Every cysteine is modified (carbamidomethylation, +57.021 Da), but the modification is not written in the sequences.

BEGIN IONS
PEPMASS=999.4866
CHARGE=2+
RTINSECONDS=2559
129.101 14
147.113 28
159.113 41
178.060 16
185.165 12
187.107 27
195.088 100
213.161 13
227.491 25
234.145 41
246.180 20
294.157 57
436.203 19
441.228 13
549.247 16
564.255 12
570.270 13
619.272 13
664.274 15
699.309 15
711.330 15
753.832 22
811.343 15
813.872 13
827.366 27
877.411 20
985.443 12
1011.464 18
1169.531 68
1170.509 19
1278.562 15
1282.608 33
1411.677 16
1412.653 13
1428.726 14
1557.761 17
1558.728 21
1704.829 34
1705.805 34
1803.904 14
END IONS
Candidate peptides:
1) GHVFEETQVAGTPMFVVK with a sodium ion in place of a proton (+21.982 Da) (unlocalised) (confidence 90%)
Protein: Elongation factor 2 (EEF2, Q3SYU2) | Precursor neutral mass: 1996.959 Da
Fragment assignments: 195.088 b2; 294.157 b3; 1704.829 y15; 147.113 y1; 827.366 b15^2+; 753.832 b14^2+; 246.180 y2; 1557.761 y14; 1411.677 y13-17; 1278.562 b12; 129.101 y1-18; 1428.726 y13; 1803.904 y16; 570.270 b5; 441.228 b4

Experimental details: The specimen is from Bos taurus. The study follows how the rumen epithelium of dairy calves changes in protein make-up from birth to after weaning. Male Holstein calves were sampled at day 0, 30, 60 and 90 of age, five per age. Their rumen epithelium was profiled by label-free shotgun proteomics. Sample conditions: strain: Holstein; material: rumen epithelium. Peptides were generated by digestion with trypsin. Measured on Q Exactive HF (HCD).